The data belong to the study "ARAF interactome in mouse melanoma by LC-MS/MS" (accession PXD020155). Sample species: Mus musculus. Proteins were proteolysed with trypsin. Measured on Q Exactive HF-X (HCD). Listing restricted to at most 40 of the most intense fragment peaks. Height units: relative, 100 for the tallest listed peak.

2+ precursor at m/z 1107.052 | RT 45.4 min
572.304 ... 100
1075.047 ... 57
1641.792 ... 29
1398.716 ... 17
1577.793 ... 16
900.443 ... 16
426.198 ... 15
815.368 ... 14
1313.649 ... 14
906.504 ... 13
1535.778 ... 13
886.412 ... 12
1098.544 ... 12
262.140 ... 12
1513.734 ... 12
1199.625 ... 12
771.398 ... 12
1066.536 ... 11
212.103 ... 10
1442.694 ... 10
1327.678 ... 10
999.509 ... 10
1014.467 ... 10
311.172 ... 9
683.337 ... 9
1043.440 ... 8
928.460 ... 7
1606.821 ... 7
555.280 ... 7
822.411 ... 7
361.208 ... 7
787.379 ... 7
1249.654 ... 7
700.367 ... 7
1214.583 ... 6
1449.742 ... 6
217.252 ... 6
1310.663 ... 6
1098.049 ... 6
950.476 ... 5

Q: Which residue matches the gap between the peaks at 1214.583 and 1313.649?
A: gap=99.066; residue=valine (V); residue mass=99.068

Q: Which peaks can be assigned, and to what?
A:
m/z 262.140: y2
m/z 361.208: y3
m/z 572.304: y5
m/z 700.367: y6
m/z 771.398: y7
m/z 900.443: y8
m/z 999.509: y9
m/z 1199.625: y11
m/z 1327.678: y12
m/z 1398.716: y13
m/z 1535.778: y14
m/z 1606.821: y15
m/z 815.368: b8
m/z 886.412: b9
m/z 1014.467: b10
m/z 1214.583: b12
m/z 1313.649: b13
m/z 1442.694: b14
m/z 1513.734: b15
m/z 1641.792: b16
m/z 555.280: y5-17
m/z 683.337: y6-17
m/z 1310.663: y12-17
m/z 822.411: b9-64
m/z 1249.654: b13-64
m/z 1449.742: b15-64
m/z 1577.793: b16-64
m/z 787.379: a8
m/z 1075.047: p-64^2+
m/z 1098.049: p-18^2+
m/z 212.103: int(PN)
m/z 311.172: int(PNV)
m/z 426.198: int(EAQP)
m/z 1098.544: p-18^2+ M+1

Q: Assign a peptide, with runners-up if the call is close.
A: SSLATM[Oxidation]AHAQSLVEAQPNVDK, probability 99%

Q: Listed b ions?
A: b8, b9, b10, b12, b13, b14, b15 and b16.

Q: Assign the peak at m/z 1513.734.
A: m/z 1513.734: b15, the first 15 residues (SSLATMAHAQSLVEA), charge 1+.

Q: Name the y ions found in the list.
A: y2, y3, y5, y6, y7, y8, y9, y11, y12, y13, y14 and y15.